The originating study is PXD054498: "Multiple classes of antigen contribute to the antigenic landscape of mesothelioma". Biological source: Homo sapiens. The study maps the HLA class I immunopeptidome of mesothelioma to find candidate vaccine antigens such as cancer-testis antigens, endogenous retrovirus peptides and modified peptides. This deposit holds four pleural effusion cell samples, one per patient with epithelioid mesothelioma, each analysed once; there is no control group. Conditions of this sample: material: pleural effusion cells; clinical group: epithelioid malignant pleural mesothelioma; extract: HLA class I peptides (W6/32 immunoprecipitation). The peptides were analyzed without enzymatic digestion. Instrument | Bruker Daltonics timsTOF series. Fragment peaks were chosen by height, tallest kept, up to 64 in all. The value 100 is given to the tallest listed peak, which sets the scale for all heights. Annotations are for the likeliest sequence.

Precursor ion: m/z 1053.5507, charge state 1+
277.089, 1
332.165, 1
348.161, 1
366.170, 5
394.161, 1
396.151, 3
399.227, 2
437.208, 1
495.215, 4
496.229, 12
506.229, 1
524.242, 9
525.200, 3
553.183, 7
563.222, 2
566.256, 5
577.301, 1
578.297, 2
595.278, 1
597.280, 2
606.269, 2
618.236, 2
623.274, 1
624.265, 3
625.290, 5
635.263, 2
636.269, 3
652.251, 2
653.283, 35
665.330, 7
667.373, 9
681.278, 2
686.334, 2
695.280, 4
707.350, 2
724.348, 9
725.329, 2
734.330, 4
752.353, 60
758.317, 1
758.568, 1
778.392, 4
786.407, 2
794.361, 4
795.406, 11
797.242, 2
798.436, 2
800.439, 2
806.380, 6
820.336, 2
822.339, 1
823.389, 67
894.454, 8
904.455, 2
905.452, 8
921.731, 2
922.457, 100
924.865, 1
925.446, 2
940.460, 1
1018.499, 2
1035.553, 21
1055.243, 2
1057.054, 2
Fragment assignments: {"internal HEV-H2O": 348.16, "internal HEV": 366.17, "internal EEH": 396.15, "internal EVAV": 399.23, "internal HEVA": 437.21, "internal EHEV": 495.22, "b4-H2O": 506.23, "b4": 524.24, "a5": 625.29, "b5": 653.28, "y6": 667.37, "a6": 724.35, "b6": 752.35, "b7": 823.39, "a8": 894.45, "b8-H2O": 904.46, "b8": 922.46}
Rank 1: KEEHEVAVL (0.99)
Elemental formula: C46H76N12O16
Monoisotopic mass: 1052.5502 Da
Precursor mass error: -6.5 ppm
Explained intensity: 67%
Bond coverage: 6 of 8
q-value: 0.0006
Neutral mass: 1052.543 Da
Stretches of unproven order: K1-E3